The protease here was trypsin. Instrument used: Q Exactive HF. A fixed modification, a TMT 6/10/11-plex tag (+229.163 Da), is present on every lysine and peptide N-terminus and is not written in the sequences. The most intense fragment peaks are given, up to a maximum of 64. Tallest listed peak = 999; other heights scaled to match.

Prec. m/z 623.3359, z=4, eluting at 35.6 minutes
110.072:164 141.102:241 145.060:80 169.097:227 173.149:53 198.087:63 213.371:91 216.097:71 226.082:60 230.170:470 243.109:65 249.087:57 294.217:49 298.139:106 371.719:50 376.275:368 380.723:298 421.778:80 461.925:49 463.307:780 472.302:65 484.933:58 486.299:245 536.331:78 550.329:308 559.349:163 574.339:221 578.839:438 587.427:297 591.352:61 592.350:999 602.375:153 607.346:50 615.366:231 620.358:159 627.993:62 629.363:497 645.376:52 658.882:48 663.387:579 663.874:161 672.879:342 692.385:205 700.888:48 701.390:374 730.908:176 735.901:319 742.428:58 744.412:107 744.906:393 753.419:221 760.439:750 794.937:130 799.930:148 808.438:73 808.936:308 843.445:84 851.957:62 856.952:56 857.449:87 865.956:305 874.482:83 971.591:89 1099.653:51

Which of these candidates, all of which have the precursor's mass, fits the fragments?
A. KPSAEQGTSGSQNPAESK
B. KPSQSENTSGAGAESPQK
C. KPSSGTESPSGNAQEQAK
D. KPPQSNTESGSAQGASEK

The answer is A, KPSAEQGTSGSQNPAESK. How many b and y ions does each candidate match? 21 for A, 3 for B, 3 for C and 5 for D.

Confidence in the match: secure, 99%
Fragment ions: 141.102 is PA-CO internal | 145.060 is SG internal | 169.097 is PA internal | 198.087 is SQ-H2O internal | 216.097 is SQ internal | 230.170 is whole tag | 243.109 is QN internal | 294.217 is b1++ | 298.139 is PAE internal | 371.719 is y5-H2O++ | 376.275 is y1+ | 380.723 is y5++ | 421.778 is b4++ | 463.307 is y2+ | 486.299 is b5++ | 550.329 is b6++ | 574.339 is y3-H2O+ | 578.839 is b7++ | 587.427 is b1+ | 592.350 is y3+ | 620.358 is b8-H2O++ | 629.363 is b8++ | 645.376 is y4-H2O+ | 663.387 is y4+ | 663.874 is b9-H2O++ | 672.879 is b9++ | 692.385 is b10-H2O++ | 701.390 is b10++ | 735.901 is b11-H2O++ | 742.428 is y5-H2O+ | 744.906 is b11++ | 760.439 is y5+ | 799.930 is b12-H2O++ | 808.936 is b12++ | 856.952 is b13-H2O++ | 857.449 is y6-NH3+ | 865.956 is b13++ | 874.482 is y6+ | 971.591 is b5+ | 1099.653 is b6+